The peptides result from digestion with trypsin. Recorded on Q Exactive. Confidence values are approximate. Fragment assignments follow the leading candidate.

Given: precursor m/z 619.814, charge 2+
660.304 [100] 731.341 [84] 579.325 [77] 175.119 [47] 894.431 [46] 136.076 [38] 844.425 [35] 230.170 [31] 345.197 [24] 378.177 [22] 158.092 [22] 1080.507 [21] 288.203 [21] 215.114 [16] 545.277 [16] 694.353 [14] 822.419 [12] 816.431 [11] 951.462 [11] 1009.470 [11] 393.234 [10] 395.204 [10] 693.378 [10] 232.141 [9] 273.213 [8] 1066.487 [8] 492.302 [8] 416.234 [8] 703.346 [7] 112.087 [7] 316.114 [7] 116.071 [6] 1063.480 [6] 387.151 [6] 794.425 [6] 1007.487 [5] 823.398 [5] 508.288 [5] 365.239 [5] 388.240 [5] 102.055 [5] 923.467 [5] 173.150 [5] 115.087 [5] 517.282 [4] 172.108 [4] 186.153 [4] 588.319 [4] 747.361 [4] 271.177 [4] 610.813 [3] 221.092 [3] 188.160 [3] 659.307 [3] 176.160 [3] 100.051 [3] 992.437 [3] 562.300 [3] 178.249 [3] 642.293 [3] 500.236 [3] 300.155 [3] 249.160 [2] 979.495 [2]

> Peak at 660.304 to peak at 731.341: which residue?
It works out to 71.037, which fits alanine (A) (residue mass 71.037).

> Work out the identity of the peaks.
[(175.119, "y1 +R"), (232.141, "y2 +G"), (395.204, "y3 +Y"), (508.288, "y4 +I"), (579.325, "y5 +A"), (694.353, "y6 +D"), (823.398, "y7 +E"), (894.431, "y8 +A"), (345.197, "b1 +[+229.1629]-D"), (416.234, "b2 +A"), (545.277, "b3 +E"), (660.304, "b4 +D"), (731.341, "b5 +A"), (844.425, "b6 +I"), (1007.487, "b7 +Y"), (158.092, "y1-NH3"), (215.114, "y2-NH3"), (378.177, "y3-NH3"), (562.300, "y5-NH3"), (642.293, "b4-H2O"), (388.240, "a2"), (517.282, "a3"), (703.346, "a5"), (816.431, "a6"), (979.495, "a7"), (610.813, "precursor-H2O++"), (221.092, "int YG"), (300.155, "int DAI"), (316.114, "int AED"), (387.151, "int AEDA"), (102.055, "Imm-E"), (112.087, "Imm-R-NH3"), (136.076, "Imm-Y"), (230.170, "cleaved tag")]

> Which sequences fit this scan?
{"[+229.1629]-DAEDAIYGR": 0.99}